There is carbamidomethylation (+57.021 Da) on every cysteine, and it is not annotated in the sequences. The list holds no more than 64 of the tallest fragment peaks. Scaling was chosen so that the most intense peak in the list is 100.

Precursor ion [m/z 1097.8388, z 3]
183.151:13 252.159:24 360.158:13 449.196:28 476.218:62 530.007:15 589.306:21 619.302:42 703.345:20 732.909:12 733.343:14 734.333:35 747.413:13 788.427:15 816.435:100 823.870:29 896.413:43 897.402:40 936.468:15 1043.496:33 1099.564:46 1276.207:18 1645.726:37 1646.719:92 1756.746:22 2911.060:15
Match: (+26.02)-TAGYGINILGM(+15.99)DPLSTPFDNEFYNGLCNR
ID confidence: very low
Other contenders: (+26.02)-TAGYGINILGMDP(+15.99)LSTPFDNEFYNGLCNR - very low
Precursor neutral mass: 3290.495 Da
Ions assigned (first sequence): 449.196 (y3), 619.302 (y5), 733.343 (y6), 896.413 (y7), 1043.496 (y8), 1645.726 (y13), 476.218 (b5), 589.306 (b6), 703.345 (b7), 816.435 (b8), 360.158 (PFD internal)

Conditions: The sample is from Homo sapiens. Sample conditions: material: laser-microdissected glomeruli (FFPE kidney biopsy); clinical group: C3 glomerulonephritis. Protein digestion was performed with trypsin.